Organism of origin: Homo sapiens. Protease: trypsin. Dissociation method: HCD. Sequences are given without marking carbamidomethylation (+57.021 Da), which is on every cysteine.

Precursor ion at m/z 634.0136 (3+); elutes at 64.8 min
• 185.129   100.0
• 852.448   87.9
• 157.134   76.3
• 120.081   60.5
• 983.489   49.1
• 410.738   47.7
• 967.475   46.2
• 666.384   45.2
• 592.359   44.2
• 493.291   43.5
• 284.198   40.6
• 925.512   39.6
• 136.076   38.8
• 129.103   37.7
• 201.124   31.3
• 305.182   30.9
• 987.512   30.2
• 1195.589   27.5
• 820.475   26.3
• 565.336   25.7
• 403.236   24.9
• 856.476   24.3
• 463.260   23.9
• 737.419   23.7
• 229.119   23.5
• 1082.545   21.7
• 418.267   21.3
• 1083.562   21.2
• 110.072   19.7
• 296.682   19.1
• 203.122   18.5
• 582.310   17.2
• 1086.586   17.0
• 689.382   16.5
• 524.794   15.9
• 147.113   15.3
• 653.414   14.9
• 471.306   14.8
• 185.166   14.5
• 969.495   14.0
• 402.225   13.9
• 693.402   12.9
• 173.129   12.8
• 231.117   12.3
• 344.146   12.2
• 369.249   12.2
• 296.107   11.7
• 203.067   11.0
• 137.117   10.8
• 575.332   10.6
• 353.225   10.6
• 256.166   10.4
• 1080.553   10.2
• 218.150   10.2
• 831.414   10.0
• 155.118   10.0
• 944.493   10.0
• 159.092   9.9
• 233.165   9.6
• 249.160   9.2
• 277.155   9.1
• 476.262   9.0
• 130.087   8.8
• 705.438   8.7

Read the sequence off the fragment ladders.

The precursor at m/z 634.0136 with charge 3+ has a neutral mass of 1899.019 Da.

y series, read from the C-terminus, beginning at water plus a proton (19.018):
y1 147.113: +128.095 = K
y2 218.150: +71.037 = A
y3 305.182: +87.032 = S
y4 418.267: +113.085 = L/I
y5 565.336: +147.069 = F
y6 666.384: +101.048 = T
y7 737.419: +71.035 = A
y8 852.448: +115.029 = D
y9 967.475: +115.027 = D
y10 1080.553: +113.078 = L/I
y11 1195.589: +115.036 = D
The last y ion falls 704.44 short of MH+, which corresponds to a gap that this step does not resolve

Start at 1.007 (a proton) and follow the b series from the N-terminus:
b? 493.291: +492.284 = a gap that this step does not resolve
b? 592.359: +99.068 = V
b? 705.438: +113.079 = L/I
b? 820.475: +115.037 = D

Putting the steps together: [gap 492.284]VLDLDDATFLSAK. This is not a full sequence. L is written for L/I.

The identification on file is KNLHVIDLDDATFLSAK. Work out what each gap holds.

The gap of 492.284 is KNLH, calculated 492.281.
The whole peptide comes to 1899.010 Da, against 1899.019 measured.

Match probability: 99%
Peak labels: 147.113: y1, 218.150: y2, 305.182: y3, 418.267: y4, 565.336: y5, 666.384: y6, 737.419: y7, 852.448: y8, 967.475: y9, 1080.553: y10, 1195.589: y11, 493.291: b4, 592.359: b5, 296.682: b5^2+, 705.438: b6, 353.225: b6^2+, 820.475: b7, 410.738: b7^2+, 524.794: b9^2+, 582.310: b10^2+, 129.103: y1-H2O, 130.087: y1-NH3, 201.124: y2-NH3, 476.262: b4-NH3, 575.332: b5-NH3, 402.225: b7-NH3^2+, 229.119: int. ID, 344.146: int. DLD, 110.072: Imm-H, 120.081: Imm-F